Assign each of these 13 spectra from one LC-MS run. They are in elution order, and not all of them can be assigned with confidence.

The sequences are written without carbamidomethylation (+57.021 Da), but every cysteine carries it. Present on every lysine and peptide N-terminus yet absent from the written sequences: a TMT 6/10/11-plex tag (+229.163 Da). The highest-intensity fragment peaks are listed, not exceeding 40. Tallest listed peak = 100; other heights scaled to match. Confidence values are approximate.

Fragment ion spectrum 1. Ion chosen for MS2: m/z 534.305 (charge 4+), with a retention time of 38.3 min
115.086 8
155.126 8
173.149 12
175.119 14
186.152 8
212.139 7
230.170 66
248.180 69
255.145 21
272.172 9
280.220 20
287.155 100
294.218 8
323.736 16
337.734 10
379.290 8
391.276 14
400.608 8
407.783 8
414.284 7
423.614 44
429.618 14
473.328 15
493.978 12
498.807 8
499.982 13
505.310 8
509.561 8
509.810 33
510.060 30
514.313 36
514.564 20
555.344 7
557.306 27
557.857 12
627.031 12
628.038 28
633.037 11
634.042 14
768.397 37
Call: KSPAKS(ph)PNPSTPR
How sure: strong
Elemental formula: C82[13C]12H160N22[15N]3O28P
Calculated mass: 2133.1916 Da
Annotated peaks: 175.12 y1 | 230.17 intact tag | 255.15 y2-NH3 | 272.17 y2 | 294.22 b1 2+ | 337.73 b2 2+ | 400.61 b5 3+ | 509.81 precursor-H3PO4 4+ | 510.06 precursor-H3PO4 4+ isotope | 557.31 y5 | 768.40 y7

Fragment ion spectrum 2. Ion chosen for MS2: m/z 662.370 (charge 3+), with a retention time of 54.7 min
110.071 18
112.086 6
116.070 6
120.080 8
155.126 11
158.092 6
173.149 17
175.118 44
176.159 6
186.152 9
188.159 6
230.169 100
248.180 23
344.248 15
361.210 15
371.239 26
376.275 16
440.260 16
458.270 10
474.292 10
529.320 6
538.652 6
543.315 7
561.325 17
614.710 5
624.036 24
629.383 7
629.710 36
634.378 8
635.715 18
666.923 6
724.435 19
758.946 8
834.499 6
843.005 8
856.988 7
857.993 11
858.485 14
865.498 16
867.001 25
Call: RETFVLKDS(ph)PVR
How sure: strong
Elemental formula: C80[13C]8H148N21[15N]2O26P
Calculated mass: 1984.0913 Da
Annotated peaks: 112.09 R-NH3 immonium | 120.08 F immonium | 158.09 y1-NH3 | 175.12 y1 | 230.17 intact tag | 371.24 y3 | 440.26 y4-H3PO4 | 629.71 precursor-H3PO4 3+ | 666.92 b7 2+ | 724.44 b8 2+ | 758.95 b9-H3PO4 2+

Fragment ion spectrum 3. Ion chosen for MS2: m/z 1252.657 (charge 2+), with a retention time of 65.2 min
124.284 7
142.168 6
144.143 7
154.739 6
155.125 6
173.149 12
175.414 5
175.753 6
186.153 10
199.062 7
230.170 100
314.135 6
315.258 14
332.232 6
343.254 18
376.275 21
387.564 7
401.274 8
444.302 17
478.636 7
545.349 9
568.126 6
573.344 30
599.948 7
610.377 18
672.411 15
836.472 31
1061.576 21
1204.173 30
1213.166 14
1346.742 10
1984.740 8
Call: ITEVSCKS(ph)PQPESFK
How sure: moderate
Competing matches: ITEVS(ph)CKSPQPESFK, very weak
Annotated peaks for the first candidate: 230.17 intact tag | 314.14 internal PES | 315.26 a1 | 343.25 b1 | 376.28 y1 | 444.30 b2 | 545.35 a3 | 573.34 b3 | 610.38 y3 | 672.41 b4 | 836.47 y5 | 1061.58 y7

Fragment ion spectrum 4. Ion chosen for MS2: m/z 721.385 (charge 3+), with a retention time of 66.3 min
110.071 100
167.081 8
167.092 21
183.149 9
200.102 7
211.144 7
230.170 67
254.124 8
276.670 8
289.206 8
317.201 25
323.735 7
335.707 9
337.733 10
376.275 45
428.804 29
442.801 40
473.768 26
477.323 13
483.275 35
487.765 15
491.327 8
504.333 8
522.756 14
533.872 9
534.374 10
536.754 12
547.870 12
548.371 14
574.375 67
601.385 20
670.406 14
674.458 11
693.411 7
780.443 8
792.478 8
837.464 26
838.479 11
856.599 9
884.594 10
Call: SPS(ph)PLSGHVAQAFPTK
How sure: very strong
Elemental formula: C89[13C]8H155N22[15N]2O29P
Calculated mass: 2161.1339 Da
Annotated peaks: 110.07 H immonium | 183.15 internal PL-CO | 200.10 internal AQ | 211.14 internal PL | 230.17 intact tag | 289.21 a1 | 317.20 b1 | 376.28 y1 | 477.32 y2 | 483.28 b3-H3PO4 | 487.77 b8-H3PO4 2+ | 536.75 b8 2+ | 574.38 y3 | 693.41 b5-H3PO4 | 780.44 b6-H3PO4 | 792.48 y5 | 837.46 b7-H3PO4

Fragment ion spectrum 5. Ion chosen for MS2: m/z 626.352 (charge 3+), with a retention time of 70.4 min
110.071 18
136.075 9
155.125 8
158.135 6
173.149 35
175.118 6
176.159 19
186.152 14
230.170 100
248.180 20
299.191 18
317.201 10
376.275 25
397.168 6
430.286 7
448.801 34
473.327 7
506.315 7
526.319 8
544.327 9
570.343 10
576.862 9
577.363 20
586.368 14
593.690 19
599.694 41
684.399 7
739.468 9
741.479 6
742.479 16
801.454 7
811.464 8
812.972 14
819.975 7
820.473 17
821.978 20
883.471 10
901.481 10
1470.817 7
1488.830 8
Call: S(ph)LNLEDYKK
How sure: strong
Elemental formula: C73[13C]12H141N15[15N]3O26P
Calculated mass: 1876.0316 Da
Annotated peaks: 136.08 Y immonium | 230.17 intact tag | 376.28 y1 | 397.17 b1 | 448.80 y3 2+ | 506.32 y4 2+ | 526.32 b3-H3PO4 | 593.69 precursor-H3PO4 3+ | 684.40 y7 2+ | 883.47 b6-H3PO4

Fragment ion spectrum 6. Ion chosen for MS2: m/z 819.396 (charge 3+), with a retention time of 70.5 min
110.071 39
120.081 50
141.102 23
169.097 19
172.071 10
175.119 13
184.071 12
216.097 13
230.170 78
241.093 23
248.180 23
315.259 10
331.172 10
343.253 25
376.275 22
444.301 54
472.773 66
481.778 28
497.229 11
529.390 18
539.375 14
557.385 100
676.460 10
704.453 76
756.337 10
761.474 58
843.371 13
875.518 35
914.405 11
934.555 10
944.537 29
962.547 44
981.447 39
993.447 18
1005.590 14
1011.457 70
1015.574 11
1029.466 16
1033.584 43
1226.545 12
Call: LTIFGNSAVSQPASSSNHSS(ph)R
How sure: weak
Competing matches: LTIFGNSAVSQPASSSNHS(ph)SR, weak; LTIFGNSAVSQPASSS(ph)NHSSR, very weak
Annotated peaks for the first candidate: 110.07 H immonium | 120.08 F immonium | 141.10 internal PA-CO | 169.10 internal PA | 172.07 internal GN | 175.12 y1 | 216.10 internal SQ | 230.17 intact tag | 315.26 a1 | 331.17 y3-H3PO4 | 343.25 b1 | 444.30 b2 | 529.39 a3 | 539.38 b3-H2O | 557.39 b3 | 676.46 a4 | 704.45 b4 | 756.34 y7-H3PO4 | 761.47 b5 | 843.37 y8-H3PO4 | 875.52 b6 | 914.41 y9-H3PO4 | 934.56 a7 | 944.54 b7-H2O | 962.55 b7 | 1005.59 a8 | 1011.46 y10-H3PO4 | 1015.57 b8-H2O | 1033.58 b8 | 1226.55 y12-H3PO4

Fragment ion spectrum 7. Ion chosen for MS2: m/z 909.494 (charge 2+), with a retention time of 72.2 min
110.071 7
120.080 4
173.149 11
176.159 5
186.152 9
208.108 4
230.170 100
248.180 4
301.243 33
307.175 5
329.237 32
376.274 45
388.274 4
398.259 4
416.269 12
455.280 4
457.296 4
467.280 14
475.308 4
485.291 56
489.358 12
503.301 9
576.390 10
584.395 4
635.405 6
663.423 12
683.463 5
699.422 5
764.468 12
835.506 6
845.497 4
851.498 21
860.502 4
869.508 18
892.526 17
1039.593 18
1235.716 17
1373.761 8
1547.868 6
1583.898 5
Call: VSS(ph)PVFGATSSIK
How sure: very strong
Elemental formula: C73[13C]8H135N16[15N]2O26P
Calculated mass: 1816.9742 Da
Annotated peaks: 120.08 F immonium | 230.17 intact tag | 301.24 a1 | 329.24 b1 | 376.27 y1 | 388.27 a2 | 398.26 b2-H2O | 416.27 b2 | 485.29 b3-H3PO4 | 489.36 y2 | 576.39 y3 | 663.42 y4 | 764.47 y5 | 835.51 y6 | 860.50 precursor-H3PO4 2+ | 892.53 y7 | 1039.59 y8 | 1235.72 y10

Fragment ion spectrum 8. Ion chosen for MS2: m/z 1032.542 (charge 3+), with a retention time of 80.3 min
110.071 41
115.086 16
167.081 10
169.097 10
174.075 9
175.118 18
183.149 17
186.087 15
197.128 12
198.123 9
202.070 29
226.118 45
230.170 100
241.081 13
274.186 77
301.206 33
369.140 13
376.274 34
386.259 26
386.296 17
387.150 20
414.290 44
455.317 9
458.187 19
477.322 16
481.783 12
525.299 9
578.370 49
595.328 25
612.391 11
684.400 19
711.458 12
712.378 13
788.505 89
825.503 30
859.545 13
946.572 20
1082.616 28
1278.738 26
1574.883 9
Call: AIPTVNHSGT(ph)FSPQAPVPTTVPVVDVR
How sure: moderate
Competing matches: AIPTVNHSGTFS(ph)PQAPVPTTVPVVDVR, very weak; AIPTVNHS(ph)GTFSPQAPVPTTVPVVDVR, very weak
Annotated peaks for the first candidate: 110.07 H immonium | 169.10 internal AP | 175.12 y1 | 197.13 internal PV | 198.12 internal PQ-CO | 226.12 internal PQ | 230.17 intact tag | 274.19 y2 | 301.21 b1 | 386.30 a2 | 414.29 b2 | 481.78 b7 2+ | 525.30 b8 2+ | 595.33 b10-H3PO4 2+ | 612.39 b4 | 684.40 y6 | 711.46 b5 | 712.38 b12-H3PO4 2+ | 825.50 b6 | 1082.62 y10 | 1278.74 y12 | 1574.88 y15

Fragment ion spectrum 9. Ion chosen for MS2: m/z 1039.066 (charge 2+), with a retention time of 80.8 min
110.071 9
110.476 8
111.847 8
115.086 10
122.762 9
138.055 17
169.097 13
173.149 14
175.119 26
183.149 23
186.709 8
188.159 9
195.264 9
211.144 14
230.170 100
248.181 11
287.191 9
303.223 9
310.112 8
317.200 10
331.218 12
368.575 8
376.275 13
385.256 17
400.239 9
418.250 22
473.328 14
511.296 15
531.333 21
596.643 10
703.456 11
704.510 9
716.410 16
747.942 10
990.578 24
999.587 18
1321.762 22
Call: TSLQGLTGTPLVAGS(ph)PIR
How sure: moderate
Competing matches: TSLQGLTGT(ph)PLVAGSPIR, very weak
Annotated peaks for the first candidate: 175.12 y1 | 230.17 intact tag | 303.22 a1 | 331.22 b1 | 385.26 y3 | 400.24 b2-H2O | 418.25 b2 | 511.30 y5-H3PO4 | 531.33 b3 | 716.41 b5

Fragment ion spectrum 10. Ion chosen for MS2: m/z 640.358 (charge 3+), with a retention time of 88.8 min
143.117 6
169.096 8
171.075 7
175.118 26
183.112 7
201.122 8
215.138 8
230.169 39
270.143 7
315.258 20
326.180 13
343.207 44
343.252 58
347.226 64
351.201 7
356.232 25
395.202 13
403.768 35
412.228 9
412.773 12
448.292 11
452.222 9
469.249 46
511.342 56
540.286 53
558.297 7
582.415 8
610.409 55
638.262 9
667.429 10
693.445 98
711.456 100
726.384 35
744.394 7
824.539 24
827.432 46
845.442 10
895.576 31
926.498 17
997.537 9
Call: IPAVTLAVTSVAGS(ph)PAR
How sure: very strong
Elemental formula: C79[13C]4H145N21[15N]O27P
Calculated mass: 1918.0492 Da
Annotated peaks: 169.10 internal PA | 175.12 y1 | 183.11 internal VT-H2O | 201.12 internal VT | 215.14 internal TL | 230.17 intact tag | 315.26 a1 | 326.18 y3-NH3 | 343.21 y3 | 343.25 b1 | 412.23 y4-H3PO4 | 469.25 y5-H3PO4 | 511.34 b3 | 540.29 y6-H3PO4 | 582.42 a4 | 610.41 b4 | 638.26 y6 | 693.45 b5-H2O | 711.46 b5 | 726.38 y8-H3PO4 | 824.54 b6 | 827.43 y9-H3PO4 | 895.58 b7 | 926.50 y10-H3PO4 | 997.54 y11-H3PO4

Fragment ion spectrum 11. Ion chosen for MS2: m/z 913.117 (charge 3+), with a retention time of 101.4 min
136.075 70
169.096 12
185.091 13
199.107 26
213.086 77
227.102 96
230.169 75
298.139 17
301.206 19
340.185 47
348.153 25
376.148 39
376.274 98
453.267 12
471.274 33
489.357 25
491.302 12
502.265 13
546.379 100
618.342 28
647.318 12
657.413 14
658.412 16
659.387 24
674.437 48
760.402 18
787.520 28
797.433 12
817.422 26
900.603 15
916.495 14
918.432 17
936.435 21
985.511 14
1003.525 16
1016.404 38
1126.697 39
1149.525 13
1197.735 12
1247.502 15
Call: SESGGLGVSMVEYVLSSS(ph)PADK
How sure: weak
Competing matches: SESGGLGVSMVEYVLS(ph)SSPADK, very weak; SESGGLGVSMVEYVLSS(ph)SPADK, very weak; SESGGLGVSMVEY(ph)VLSSSPADK, very weak
Annotated peaks for the first candidate: 136.08 Y immonium | 230.17 intact tag | 376.27 y1 | 491.30 y2 | 647.32 b5 | 659.39 y4 | 760.40 b6 | 817.42 b7 | 916.50 b8 | 985.51 b9-H2O | 1003.53 b9

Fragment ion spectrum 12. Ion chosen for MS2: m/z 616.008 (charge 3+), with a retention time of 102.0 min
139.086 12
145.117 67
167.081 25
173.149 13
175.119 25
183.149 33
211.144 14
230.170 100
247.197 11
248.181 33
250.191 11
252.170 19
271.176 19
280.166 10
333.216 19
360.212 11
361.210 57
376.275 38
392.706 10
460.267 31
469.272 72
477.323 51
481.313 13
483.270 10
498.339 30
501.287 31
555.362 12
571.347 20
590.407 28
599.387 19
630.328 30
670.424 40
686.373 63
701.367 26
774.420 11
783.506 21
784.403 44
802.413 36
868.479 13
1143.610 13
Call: MPLDLS(ph)PLATPIIR
How sure: very strong
Elemental formula: C78[13C]4H142N18[15N]O24PS
Calculated mass: 1845.0038 Da
Annotated peaks: 175.12 y1 | 230.17 intact tag | 271.18 y2-NH3 | 333.22 a1 | 361.21 b1 | 481.31 y4-NH3 | 498.34 y4 | 571.35 b3 | 599.39 y5 | 670.42 y6 | 686.37 b4 | 783.51 y7 | 868.48 b6-H3PO4 | 1143.61 y10-NH3
Further peaks fit a co-eluting peptide: GVDEATIIDILTK (3+), giving 376.28 y1 | 477.32 y2 | 501.29 b3 | 590.41 y3 | 630.33 b4 | 701.37 b5 | 802.41 b6

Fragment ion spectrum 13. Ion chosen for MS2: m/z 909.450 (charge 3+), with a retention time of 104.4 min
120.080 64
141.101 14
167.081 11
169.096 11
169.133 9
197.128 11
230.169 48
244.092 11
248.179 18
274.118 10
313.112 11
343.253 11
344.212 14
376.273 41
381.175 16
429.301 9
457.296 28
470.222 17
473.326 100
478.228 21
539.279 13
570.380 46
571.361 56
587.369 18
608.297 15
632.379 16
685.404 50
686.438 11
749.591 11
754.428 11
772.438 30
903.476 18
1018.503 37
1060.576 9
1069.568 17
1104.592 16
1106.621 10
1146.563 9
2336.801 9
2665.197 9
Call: NLIDSMDQSAFAGFS(ph)FVNPK
How sure: weak
Competing matches: NLIDSMDQS(ph)AFAGFSFVNPK, very weak
Annotated peaks for the first candidate: 120.08 F immonium | 230.17 intact tag | 244.09 internal DQ | 344.21 b1 | 376.27 y1 | 429.30 a2 | 457.30 b2 | 473.33 y2 | 570.38 b3 | 587.37 y3 | 685.40 b4 | 686.44 y4 | 754.43 b5-H2O | 772.44 b5 | 903.48 b6 | 1018.50 b7 | 1106.62 y8-H3PO4 | 1146.56 b8

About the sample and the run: The sample was taken from Homo sapiens. The study asks how pancreatic cancer cells adapt to pharmacologic inhibition of the amino acid transporter LAT1. MIA PaCa-2 cells were treated with the LAT1 inhibitor JPH203, and a second experiment combined it with the AKT inhibitor MK-2206. Each experiment is one TMT-multiplexed set: the phosphoproteomics set was enriched by IMAC and run as several fractions, and the combination set was run as two runs. Digestion enzyme: trypsin. Mass spectrometer used: Q Exactive.